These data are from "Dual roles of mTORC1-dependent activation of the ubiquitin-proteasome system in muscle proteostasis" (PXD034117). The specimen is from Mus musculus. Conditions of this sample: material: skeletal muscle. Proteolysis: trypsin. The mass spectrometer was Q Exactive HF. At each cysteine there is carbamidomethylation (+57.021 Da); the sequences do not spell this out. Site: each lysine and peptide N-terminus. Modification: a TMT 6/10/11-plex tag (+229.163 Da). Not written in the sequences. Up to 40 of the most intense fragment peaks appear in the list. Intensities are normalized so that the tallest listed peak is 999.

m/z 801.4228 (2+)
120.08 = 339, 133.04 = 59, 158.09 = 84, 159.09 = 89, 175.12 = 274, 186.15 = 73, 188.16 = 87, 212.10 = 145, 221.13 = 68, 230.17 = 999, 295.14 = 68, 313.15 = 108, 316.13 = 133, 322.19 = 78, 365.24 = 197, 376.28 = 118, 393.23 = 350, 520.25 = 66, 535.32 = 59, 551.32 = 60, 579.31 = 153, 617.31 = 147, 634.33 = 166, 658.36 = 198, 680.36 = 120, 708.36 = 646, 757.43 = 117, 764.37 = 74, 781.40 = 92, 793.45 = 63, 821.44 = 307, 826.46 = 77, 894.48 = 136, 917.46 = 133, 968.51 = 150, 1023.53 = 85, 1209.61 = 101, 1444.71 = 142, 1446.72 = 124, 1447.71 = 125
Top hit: YWEIFPNTFR [0.99]
Modifications: only the fixed ones
Chemical formula: C76[13C]4H109N16[15N]O18
Monoisotopic mass: 1600.8241 Da
Precursor mass error: +4.3 ppm
Share of listed intensity explained: 79%
Bonds covered: 7 of 9
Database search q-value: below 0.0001
Matched peaks:
120.08 Imm-F
158.09 y1-NH3
159.09 Imm-W
175.12 y1
212.10 internal PN
230.17 cleaved tag
295.14 internal PNT-H2O
313.15 internal PNT
316.13 internal WE
322.19 y2
365.24 a1
393.23 b1
520.25 y4-NH3
551.32 a2
579.31 b2
617.31 y5-NH3
634.33 y5
680.36 a3
708.36 b3
764.37 y6-NH3
781.40 y6
793.45 a4
821.44 b4
894.48 y7
968.51 b5
1023.53 y8
1209.61 y9